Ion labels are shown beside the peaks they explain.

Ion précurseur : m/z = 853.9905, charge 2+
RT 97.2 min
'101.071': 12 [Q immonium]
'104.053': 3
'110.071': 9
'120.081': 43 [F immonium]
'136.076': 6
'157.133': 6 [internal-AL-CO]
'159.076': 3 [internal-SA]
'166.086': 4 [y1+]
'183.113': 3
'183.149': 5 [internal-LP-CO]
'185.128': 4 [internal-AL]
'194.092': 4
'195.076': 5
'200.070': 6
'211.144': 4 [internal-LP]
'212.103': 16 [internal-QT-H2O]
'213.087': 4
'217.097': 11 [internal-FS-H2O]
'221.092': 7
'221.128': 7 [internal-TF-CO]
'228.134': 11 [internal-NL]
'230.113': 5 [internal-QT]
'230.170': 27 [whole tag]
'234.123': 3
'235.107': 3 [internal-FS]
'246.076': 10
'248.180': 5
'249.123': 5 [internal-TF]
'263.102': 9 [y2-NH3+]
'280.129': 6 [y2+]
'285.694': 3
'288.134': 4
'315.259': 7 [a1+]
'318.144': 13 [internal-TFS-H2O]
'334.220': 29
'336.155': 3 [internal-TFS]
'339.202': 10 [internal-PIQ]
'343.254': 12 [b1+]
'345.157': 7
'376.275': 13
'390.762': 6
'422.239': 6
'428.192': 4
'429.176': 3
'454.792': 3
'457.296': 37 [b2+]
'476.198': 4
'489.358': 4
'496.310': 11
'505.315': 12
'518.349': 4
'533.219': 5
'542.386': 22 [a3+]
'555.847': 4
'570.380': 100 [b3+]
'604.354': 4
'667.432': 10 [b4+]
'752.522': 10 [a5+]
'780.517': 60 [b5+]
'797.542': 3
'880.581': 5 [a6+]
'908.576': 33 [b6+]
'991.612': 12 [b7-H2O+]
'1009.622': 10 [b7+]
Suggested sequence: [TMT6plex]-INLPIQTFSALNF (0.99)
Elemental formula: C78[13C]4H128N17[15N]O21
Calculated mass: 1705.9606 Da
Error: +3.4 ppm
Explained intensity: 73%
Cleavages seen: 9 of 12
Protein match: Desmin (Des, P31001)
Organism: Mus musculus
Order taken from the database: F8-L11

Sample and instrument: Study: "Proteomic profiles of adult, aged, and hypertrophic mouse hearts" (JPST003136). Material from Mus musculus was analysed. Sample conditions: strain: C57BL/6J; material: heart left ventricle. Cleavage enzyme: trypsin. Spectra were recorded on Q Exactive using HCD fragmentation.